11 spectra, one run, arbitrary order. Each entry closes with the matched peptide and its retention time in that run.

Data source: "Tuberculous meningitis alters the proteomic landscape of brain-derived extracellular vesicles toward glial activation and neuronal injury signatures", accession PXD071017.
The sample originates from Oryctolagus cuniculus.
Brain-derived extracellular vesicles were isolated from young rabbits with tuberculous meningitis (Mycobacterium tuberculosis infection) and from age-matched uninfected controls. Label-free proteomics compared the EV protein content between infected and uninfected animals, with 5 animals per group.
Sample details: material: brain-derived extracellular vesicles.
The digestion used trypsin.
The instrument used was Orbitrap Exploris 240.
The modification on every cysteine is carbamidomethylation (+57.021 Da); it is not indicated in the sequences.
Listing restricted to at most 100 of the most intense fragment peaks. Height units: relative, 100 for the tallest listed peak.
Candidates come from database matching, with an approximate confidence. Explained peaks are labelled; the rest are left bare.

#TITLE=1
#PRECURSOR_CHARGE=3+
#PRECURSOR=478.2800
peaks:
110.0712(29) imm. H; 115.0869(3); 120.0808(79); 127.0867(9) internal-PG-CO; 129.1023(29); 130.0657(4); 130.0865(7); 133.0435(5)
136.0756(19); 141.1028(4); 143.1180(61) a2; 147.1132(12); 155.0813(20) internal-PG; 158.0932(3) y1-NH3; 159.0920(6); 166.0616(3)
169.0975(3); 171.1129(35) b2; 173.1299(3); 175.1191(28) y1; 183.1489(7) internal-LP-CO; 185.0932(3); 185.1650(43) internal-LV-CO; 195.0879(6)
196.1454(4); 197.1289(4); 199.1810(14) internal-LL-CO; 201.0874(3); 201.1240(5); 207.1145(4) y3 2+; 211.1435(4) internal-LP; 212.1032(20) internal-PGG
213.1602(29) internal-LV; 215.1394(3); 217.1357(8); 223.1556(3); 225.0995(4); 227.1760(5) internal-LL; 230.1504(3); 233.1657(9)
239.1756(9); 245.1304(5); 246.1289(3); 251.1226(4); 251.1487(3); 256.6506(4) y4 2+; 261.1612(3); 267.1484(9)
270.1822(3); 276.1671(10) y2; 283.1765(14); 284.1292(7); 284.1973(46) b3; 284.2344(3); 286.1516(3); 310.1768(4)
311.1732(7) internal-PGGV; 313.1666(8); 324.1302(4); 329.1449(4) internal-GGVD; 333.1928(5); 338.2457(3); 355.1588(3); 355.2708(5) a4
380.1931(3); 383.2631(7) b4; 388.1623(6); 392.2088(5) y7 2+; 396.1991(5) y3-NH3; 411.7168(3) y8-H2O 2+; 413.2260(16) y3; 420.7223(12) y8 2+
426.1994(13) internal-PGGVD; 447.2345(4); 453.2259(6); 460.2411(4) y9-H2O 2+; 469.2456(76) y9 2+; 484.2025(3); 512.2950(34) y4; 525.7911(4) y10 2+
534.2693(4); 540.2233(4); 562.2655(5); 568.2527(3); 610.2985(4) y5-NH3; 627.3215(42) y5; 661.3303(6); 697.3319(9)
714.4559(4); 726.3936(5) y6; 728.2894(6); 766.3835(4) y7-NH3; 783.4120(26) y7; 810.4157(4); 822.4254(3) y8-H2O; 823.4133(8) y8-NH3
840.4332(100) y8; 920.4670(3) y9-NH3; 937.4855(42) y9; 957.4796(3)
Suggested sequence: GLLVLPGGVDVHTR
Confidence: 0.99
Could also be: none in contention
Probably mixed in: TKPADAEMLFIYSHYK, 4+, precursor 479.24. Ions: y1 147.1132, b2 230.1504, y2 310.1768, y3 447.2345, y4 534.2693, y5 697.3319, y6 810.4157, y7 957.4796
Recorded at 51.8 min

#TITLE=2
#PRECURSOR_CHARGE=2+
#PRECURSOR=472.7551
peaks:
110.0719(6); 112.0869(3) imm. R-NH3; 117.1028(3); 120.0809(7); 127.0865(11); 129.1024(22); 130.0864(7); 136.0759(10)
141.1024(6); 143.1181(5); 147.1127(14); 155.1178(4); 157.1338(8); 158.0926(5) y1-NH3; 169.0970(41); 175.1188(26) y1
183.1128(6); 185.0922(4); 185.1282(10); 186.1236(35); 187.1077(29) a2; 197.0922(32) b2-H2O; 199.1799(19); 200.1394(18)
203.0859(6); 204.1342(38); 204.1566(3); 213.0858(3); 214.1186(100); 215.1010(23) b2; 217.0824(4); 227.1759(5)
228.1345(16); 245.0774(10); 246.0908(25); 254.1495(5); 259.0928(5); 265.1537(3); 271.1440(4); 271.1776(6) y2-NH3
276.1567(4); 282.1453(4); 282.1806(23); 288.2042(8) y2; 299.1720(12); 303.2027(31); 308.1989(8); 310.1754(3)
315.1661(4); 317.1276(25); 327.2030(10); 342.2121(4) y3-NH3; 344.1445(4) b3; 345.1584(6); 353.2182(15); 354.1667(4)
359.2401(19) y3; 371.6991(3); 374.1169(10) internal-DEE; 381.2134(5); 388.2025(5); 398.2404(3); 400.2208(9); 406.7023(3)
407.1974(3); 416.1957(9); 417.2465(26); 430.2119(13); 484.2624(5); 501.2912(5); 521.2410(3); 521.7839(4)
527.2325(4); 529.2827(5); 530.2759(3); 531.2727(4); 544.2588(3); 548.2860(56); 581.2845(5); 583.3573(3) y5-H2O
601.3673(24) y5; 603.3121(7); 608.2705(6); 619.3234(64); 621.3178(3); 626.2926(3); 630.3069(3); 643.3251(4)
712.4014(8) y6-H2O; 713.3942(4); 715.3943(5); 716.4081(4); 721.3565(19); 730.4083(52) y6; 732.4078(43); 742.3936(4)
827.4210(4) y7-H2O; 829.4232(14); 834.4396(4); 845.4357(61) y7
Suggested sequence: VDEEIALR
Confidence: 0.99
Could also be: none in contention
Probably mixed in: VNLAMNVGK, 2+, precursor 473.26. Ions: y1 147.1127, y2 204.1342, b2 214.1186, y3 303.2027, b3 327.2030, b4 398.2404, y4 417.2465, b5 529.2827, y5 548.2860, y6 619.3234, b6 643.3251, y7 732.4078, b7 742.3936
Recorded at 36.5 min

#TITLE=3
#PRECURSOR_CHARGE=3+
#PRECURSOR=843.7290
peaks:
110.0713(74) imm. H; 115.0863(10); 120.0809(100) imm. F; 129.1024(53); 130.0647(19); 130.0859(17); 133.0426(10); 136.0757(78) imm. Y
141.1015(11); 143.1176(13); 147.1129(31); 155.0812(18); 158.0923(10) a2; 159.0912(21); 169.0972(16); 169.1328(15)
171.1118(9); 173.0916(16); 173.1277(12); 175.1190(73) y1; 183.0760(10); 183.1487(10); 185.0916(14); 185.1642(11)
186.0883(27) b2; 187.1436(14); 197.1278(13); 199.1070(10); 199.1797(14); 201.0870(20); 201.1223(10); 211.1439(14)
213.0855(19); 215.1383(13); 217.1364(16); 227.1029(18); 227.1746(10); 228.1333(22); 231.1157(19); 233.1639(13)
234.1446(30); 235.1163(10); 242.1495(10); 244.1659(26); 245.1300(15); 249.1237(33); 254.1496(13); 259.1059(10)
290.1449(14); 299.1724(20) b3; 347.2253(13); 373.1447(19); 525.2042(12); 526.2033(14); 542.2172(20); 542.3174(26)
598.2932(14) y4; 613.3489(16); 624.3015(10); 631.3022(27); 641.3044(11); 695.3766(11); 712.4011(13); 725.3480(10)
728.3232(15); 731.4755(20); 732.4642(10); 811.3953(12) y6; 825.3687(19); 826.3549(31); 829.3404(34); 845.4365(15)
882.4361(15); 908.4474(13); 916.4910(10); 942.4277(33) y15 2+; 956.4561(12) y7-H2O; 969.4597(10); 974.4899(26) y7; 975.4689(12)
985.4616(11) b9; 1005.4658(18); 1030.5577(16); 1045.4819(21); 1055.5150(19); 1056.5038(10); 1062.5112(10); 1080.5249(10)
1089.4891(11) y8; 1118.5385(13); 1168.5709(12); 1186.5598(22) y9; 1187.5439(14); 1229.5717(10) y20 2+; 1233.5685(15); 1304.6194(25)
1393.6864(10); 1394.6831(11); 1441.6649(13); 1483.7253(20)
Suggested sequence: ANIIAYHDSIMNPDYNVEFFR
Confidence: 0.99
Could also be: none in contention
Probably mixed in: LPEAEDVQYPSMLLLTADHDDR, 3+, precursor 843.40. Ions: b2 211.1439, y2 290.1449, y7 829.3404, b9 1045.4819, y9 1055.5150, y13 1483.7253
Recorded at 65.0 min

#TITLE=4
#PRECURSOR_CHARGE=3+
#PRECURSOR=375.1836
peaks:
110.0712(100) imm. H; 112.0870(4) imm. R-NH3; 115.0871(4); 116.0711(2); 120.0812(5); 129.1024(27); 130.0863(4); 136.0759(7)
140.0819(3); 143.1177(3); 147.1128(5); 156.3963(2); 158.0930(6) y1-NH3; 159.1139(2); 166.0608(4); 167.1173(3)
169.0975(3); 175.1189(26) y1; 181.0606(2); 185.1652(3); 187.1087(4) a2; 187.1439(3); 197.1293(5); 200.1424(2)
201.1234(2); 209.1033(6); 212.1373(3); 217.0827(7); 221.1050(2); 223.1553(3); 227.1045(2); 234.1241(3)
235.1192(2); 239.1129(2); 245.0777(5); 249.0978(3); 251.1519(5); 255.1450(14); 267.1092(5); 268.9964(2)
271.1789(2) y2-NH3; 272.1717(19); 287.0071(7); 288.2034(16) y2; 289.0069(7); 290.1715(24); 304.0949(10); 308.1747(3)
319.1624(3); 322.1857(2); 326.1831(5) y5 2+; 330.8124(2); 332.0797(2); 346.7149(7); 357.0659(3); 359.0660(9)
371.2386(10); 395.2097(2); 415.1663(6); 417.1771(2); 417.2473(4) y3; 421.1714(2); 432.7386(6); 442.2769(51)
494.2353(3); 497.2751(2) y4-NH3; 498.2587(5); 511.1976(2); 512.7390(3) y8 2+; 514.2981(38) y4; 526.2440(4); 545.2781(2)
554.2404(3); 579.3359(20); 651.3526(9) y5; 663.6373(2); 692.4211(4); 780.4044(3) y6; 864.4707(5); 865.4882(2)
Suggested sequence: VDEEHPELR
Confidence: 0.99
Could also be: none in contention
Probably mixed in: KMGDLHAVPR, 3+, precursor 375.21. Ions: y2 272.1717, y3 371.2386, y4 442.2769, b5 545.2781, y5 579.3359, y6 692.4211, y8 864.4707
Recorded at 25.1 min

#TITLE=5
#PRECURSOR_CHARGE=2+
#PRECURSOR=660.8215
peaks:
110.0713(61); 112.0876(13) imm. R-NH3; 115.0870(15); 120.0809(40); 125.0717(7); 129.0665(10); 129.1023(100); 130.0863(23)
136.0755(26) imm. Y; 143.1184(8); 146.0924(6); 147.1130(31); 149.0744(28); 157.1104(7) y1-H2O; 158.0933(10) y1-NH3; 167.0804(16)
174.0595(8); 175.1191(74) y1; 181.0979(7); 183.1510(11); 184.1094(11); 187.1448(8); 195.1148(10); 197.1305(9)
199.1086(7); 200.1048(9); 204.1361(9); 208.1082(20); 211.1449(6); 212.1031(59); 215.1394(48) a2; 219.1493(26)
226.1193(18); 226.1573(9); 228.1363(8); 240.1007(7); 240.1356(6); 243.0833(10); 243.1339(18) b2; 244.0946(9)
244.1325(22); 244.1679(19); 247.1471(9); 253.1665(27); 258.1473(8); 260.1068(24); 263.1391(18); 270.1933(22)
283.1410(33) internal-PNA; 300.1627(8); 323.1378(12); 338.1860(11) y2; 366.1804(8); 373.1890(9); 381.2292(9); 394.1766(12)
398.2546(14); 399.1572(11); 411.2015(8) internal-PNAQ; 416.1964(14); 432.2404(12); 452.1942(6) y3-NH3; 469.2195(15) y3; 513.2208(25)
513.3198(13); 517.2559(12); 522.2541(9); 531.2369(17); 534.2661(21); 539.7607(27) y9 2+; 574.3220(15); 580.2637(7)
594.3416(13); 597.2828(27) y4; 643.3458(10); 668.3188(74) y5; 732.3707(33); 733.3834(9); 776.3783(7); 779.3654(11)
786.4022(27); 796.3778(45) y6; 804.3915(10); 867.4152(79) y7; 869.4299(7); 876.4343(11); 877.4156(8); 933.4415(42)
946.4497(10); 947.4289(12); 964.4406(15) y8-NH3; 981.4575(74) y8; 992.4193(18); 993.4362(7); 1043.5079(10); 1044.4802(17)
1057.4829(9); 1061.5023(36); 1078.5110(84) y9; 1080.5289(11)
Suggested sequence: LEPNAQAQMYR
Confidence: 0.99
Could also be: none in contention
Recorded at 33.0 min

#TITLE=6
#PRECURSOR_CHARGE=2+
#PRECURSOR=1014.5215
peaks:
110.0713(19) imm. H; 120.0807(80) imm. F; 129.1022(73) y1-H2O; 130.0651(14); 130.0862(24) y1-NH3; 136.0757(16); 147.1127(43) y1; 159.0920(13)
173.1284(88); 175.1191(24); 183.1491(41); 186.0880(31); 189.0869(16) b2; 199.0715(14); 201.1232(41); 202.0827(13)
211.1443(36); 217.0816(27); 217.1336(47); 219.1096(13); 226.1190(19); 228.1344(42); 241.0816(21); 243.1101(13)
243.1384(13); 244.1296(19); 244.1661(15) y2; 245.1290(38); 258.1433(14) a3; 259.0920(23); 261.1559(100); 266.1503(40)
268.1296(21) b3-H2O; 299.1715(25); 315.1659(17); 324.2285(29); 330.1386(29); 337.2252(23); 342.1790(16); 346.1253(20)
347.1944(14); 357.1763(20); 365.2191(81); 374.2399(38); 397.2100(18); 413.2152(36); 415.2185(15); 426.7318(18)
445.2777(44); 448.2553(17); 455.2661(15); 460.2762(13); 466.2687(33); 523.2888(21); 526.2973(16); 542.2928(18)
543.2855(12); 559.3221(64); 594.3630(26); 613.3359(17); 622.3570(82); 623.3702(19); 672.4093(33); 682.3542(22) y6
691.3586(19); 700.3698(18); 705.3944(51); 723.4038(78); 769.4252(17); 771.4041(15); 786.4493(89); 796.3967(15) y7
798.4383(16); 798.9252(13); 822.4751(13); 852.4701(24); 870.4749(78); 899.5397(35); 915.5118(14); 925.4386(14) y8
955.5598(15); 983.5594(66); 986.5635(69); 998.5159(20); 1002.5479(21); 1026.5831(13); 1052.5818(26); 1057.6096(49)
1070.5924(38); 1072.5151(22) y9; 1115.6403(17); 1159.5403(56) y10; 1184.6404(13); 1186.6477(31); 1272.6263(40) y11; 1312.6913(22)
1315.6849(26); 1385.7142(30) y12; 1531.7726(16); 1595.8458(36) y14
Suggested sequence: TSPFPILLSFENHVDSPK
Confidence: 0.99
Could also be: none in contention
Probably mixed in: TVPPAVTGVTFLSGGQSEEEASINLNAINK, 3+, precursor 1015.19. Ions: b2 201.1232, y2 261.1559, y3 374.2399, y4 445.2777, b5 466.2687, y5 559.3221, y6 672.4093, b8 723.4038, y7 786.4493, b9 822.4751, y9 986.5635, y10 1057.6096, b11 1070.5924, y11 1186.6477, y12 1315.6849, y14 1531.7726
Recorded at 67.3 min

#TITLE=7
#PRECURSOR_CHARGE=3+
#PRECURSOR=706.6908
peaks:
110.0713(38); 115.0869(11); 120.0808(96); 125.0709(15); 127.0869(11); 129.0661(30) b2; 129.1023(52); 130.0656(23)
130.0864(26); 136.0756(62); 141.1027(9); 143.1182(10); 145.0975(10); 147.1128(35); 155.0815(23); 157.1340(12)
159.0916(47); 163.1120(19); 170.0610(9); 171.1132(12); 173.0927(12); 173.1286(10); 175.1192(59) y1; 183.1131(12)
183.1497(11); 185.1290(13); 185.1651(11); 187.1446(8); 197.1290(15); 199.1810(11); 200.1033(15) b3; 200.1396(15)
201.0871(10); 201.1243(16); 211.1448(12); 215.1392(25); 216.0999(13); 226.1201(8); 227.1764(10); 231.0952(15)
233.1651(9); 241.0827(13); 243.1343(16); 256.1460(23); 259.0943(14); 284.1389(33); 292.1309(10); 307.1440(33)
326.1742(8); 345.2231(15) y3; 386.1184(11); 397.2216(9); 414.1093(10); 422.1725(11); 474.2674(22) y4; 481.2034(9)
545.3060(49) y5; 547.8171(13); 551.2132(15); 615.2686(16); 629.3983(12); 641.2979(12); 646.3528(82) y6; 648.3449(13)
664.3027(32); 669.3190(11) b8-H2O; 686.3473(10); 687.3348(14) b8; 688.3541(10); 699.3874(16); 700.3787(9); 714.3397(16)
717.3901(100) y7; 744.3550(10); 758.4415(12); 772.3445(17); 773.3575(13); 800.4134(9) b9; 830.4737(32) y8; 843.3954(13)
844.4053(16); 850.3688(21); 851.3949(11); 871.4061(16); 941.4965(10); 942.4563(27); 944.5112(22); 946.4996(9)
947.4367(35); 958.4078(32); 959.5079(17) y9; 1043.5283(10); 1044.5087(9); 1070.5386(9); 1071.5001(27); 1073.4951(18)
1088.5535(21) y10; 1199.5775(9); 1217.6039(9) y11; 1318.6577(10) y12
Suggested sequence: GAASSALELTEEELATAEAVR
Confidence: 0.99
Could also be: none in contention
Probably mixed in: YMHSGPVVAMVWEGLNVVK, 3+, precursor 706.03. Ions: y1 147.1128, y6 629.3983, y7 758.4415, b7 772.3445, b9 942.4563, b10 1073.4951
Recorded at 68.8 min

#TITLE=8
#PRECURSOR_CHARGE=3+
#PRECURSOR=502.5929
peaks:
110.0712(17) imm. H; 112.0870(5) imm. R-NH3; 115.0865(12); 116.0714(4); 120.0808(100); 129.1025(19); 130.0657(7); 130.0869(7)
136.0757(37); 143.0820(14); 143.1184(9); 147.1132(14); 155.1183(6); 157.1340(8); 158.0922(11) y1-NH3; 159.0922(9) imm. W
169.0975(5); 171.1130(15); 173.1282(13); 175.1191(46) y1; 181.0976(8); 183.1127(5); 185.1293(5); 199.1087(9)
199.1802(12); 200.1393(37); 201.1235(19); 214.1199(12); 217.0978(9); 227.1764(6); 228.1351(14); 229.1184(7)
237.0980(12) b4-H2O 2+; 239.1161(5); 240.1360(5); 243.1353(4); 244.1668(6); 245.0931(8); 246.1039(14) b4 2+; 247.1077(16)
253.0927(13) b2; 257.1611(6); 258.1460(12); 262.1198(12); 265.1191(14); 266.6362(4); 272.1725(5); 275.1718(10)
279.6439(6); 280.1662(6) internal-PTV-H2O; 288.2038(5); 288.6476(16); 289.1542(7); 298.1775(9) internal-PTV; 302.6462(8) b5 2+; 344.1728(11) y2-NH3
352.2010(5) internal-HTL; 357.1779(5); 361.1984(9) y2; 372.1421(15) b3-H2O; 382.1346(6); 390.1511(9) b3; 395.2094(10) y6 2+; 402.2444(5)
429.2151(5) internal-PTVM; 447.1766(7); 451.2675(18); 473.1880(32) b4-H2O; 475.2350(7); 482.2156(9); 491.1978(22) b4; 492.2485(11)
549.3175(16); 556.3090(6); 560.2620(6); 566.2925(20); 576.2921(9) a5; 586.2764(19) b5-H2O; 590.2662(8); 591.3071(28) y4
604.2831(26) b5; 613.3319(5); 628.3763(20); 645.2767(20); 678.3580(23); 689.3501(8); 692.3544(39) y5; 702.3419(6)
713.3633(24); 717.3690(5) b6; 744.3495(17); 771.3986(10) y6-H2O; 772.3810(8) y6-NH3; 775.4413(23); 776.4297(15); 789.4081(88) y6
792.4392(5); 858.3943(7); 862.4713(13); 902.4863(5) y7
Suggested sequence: HDHTLIPTVMWR
Confidence: 0.99
Could also be: none in contention
Probably mixed in: AAALEFLNR, 2+, precursor 502.78. Ions: b2 143.0820, b3 214.1199, y3 402.2444, y4 549.3175, y5 678.3580
Recorded at 49.2 min

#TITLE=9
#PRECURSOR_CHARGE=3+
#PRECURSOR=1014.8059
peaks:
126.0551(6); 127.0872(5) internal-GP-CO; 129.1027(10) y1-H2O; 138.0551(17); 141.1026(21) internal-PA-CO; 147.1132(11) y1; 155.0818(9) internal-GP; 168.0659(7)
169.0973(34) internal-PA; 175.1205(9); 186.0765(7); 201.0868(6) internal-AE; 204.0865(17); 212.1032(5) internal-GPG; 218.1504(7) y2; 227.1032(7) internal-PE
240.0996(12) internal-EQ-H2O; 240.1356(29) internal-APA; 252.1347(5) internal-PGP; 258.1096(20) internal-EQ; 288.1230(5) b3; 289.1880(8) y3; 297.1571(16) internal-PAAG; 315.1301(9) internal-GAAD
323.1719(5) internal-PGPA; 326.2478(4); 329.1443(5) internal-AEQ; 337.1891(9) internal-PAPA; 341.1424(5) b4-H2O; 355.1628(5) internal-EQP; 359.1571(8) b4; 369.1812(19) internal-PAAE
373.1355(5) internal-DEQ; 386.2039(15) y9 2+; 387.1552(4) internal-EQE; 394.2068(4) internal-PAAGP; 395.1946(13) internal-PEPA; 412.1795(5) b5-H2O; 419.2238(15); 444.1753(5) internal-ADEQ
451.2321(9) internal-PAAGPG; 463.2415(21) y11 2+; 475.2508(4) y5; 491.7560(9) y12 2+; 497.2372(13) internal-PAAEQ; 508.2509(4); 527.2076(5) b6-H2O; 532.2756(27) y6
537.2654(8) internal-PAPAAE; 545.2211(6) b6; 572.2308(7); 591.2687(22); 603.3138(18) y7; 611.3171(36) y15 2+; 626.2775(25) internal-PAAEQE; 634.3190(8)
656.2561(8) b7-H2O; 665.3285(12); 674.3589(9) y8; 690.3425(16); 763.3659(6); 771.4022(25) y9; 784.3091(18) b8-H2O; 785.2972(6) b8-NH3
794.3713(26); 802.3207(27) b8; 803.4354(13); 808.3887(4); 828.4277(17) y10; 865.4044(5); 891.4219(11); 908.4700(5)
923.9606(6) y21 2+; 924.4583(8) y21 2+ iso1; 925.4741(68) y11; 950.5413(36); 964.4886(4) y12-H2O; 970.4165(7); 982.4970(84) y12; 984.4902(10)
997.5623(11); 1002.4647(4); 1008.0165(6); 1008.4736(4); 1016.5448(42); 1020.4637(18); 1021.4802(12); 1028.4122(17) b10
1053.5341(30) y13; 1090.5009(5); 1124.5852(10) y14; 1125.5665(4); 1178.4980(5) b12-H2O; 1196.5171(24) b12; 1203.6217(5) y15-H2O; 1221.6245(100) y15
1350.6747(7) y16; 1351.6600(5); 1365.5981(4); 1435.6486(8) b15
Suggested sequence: TEGAADEQPEPAPAAEQEPAAGPGPAAGGEAAK
Confidence: 0.99
Could also be: none in contention
Recorded at 36.2 min

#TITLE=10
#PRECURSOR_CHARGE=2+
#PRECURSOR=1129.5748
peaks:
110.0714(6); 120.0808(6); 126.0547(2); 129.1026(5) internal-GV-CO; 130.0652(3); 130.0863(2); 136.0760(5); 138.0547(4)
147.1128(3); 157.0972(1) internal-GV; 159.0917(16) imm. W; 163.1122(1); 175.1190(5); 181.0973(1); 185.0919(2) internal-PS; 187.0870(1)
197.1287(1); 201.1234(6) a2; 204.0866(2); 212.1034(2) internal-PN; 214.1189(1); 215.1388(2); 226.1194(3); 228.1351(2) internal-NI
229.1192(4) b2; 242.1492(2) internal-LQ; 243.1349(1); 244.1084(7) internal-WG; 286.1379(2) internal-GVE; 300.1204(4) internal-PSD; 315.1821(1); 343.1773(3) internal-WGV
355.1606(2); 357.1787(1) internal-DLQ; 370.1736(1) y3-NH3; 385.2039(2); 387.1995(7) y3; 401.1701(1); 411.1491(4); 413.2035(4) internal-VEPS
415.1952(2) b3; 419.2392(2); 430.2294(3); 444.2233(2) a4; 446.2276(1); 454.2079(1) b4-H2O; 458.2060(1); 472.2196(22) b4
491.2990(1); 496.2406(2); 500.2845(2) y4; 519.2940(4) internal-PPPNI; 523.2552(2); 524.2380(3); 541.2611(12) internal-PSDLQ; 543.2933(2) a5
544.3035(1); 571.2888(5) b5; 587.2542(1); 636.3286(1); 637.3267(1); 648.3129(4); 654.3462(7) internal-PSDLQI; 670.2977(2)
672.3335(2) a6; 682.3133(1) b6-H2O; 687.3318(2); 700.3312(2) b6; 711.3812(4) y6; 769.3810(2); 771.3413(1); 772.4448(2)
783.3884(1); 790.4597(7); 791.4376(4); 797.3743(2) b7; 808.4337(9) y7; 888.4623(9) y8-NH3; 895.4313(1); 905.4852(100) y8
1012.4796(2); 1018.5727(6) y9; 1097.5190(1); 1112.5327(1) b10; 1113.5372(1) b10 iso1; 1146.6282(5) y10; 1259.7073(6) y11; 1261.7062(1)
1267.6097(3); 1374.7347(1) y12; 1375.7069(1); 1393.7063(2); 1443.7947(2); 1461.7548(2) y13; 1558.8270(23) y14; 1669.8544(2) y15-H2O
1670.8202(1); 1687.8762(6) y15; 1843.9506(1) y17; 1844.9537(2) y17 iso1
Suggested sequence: DIWGVEPSDLQIPPPNIPRD
Confidence: 0.99
Could also be: none in contention
Recorded at 68.5 min

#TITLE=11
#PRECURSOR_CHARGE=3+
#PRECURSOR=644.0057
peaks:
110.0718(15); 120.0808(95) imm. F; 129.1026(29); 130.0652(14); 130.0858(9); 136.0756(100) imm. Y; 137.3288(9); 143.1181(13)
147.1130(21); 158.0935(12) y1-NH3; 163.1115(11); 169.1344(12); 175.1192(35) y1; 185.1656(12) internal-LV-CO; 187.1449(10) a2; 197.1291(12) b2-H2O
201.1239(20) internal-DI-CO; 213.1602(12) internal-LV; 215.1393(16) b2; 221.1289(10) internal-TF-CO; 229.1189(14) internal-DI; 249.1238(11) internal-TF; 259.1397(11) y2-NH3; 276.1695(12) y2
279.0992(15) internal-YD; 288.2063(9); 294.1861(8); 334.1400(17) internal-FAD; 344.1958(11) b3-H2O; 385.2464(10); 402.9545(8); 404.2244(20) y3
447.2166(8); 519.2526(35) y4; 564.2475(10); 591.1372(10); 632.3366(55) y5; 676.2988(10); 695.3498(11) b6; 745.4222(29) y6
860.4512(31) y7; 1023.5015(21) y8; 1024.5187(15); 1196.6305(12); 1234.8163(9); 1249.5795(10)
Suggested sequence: ITFADFLVYDILDQTR
Confidence: 0.99
Could also be: none in contention
Recorded at 78.0 min